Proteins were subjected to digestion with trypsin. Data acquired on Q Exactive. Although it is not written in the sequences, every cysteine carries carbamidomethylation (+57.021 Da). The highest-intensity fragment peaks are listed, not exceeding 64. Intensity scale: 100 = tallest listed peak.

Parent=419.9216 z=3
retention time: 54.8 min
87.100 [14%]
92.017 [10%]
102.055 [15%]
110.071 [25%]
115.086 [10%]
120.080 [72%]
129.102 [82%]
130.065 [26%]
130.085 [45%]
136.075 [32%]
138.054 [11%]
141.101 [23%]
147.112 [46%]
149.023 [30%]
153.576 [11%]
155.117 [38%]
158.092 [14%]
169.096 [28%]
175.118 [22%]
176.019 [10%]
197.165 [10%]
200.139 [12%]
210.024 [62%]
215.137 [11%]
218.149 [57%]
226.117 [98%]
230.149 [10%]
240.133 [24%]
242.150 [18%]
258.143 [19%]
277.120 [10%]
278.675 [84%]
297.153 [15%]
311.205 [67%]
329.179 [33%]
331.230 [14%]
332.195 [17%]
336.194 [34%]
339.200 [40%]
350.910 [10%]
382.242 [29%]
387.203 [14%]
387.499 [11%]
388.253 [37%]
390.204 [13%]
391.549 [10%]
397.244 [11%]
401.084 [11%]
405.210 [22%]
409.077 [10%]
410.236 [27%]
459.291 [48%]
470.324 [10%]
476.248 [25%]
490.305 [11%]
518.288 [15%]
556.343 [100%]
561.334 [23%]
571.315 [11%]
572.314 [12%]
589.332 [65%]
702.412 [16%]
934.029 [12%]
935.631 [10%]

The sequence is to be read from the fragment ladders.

The neutral mass calculated from the precursor m/z 419.9216 and charge 3+ is 1256.743 Da.

Reading the y ions from the C-terminus, with water plus a proton (19.018) as the start:
y1 147.112: +128.094 = K
y2 218.149: +71.037 = A
y3 331.230: +113.081 = L/I
y4 388.253: +57.023 = G
y5 459.291: +71.038 = A
y6 556.343: +97.052 = P
MH+ minus the last y ion: 701.41 = an unassigned stretch

b series, read from the N-terminus, starting from a proton (1.007):
b2 258.143: +257.136 = a gap (could be A + W, or E + K, or R + T, in either order)
b3 405.210: +147.067 = F
b5 589.332: +184.122 = a gap (could be A + L/I, in either order)
b6 702.412: +113.080 = L/I

Putting the steps together: [gap 257.136]F[gap 184.122]LPAGLAK. This is not a full sequence. Mass does not tell L from I, so L stands for either.

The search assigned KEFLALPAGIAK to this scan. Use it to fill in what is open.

Gap 257.136 -> KE (257.138)
Gap 184.122 -> LA (184.121)
Total: 1256.749 Da calculated, 1256.743 Da from the precursor.

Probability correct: 0.99
Labelled peaks:
556.343 y6
226.117 int PAG
278.675 y6^2
129.102 y1-H2O
120.080 imm. F
589.332 b5
218.149 y2
459.291 y5
147.112 y1
130.085 y1-NH3
339.200 int LPAG
388.253 y4
169.096 int PA
410.236 int PAGIA
240.133 b2-H2O
141.101 int PA-CO
561.334 a5
405.210 b3
258.143 b2
242.150 int AGI
332.195 int FLA
702.412 b6
102.055 imm. E
331.230 y3
387.203 b3-H2O
390.204 int EFL
200.139 y2-H2O
571.315 b5-H2O
230.149 y5^2